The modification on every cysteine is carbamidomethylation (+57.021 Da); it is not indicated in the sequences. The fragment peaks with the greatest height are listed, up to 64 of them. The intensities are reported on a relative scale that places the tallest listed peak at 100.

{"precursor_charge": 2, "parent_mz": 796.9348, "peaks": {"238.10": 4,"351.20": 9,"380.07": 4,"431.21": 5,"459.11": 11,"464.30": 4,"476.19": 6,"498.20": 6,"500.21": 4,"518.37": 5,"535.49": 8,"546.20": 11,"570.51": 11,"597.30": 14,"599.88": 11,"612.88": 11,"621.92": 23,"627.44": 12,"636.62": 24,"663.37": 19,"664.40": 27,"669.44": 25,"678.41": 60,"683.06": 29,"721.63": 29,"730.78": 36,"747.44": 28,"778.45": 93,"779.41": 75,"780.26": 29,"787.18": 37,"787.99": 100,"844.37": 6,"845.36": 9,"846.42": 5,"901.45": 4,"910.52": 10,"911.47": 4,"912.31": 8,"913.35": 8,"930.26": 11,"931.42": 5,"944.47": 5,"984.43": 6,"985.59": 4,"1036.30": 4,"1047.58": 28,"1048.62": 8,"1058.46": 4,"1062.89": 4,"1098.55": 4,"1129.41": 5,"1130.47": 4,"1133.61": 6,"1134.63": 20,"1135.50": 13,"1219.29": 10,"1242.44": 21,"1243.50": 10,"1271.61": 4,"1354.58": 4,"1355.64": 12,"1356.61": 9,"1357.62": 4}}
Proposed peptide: SAYHSHK[Label:2H(4)]DQALLSK[Label:2H(4)] (confident)
Mods: a SILAC label on K7 and a SILAC label on K14
Molecular formula: C69H101[2H]8N21O22
Calculated monoisotopic mass: 1591.8558 Da
Mass error: -0.5 ppm
Bond coverage: 10 of 13
From protein: E3 ubiquitin-protein ligase UBR4 (UBR4, Q5T4S7)
Taxon: Homo sapiens
Precursor neutral mass: 1591.855 Da
Residues the ladder does not order: S1-Y3, S13-K14
Matched peaks: 238.10 [y2], 351.20 [y3], 431.21 [a4], 459.11 [b4], 464.30 [y4], 535.49 [y5], 546.20 [b5], 621.92 [b11++], 627.44 [y11-H2O++], 636.62 [y11++], 663.37 [y6], 678.41 [b12++], 778.45 [y7], 787.99 [prec-H2O++], 910.52 [y8], 911.47 [y8 isotope], 912.31 [b8-H2O], 930.26 [b8], 931.42 [b8 isotope], 1047.58 [y9], 1048.62 [y9 isotope], 1058.46 [b9], 1129.41 [b10], 1130.47 [b10 isotope], 1134.63 [y10], 1135.50 [y10 isotope], 1242.44 [b11], 1243.50 [b11 isotope], 1271.61 [y11], 1355.64 [b12], 1356.61 [b12 isotope]

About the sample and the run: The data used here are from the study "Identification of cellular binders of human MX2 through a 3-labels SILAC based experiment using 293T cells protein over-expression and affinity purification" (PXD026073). Sampled organism(s): Homo sapiens. Sample conditions: strain: 293T; material: cell lysate; extract: streptavidin affinity purification. The sample was digested using trypsin. Mass spectrometer used: LTQ Orbitrap Velos. Low-resolution MS/MS; allow 0.5 m/z on fragment masses.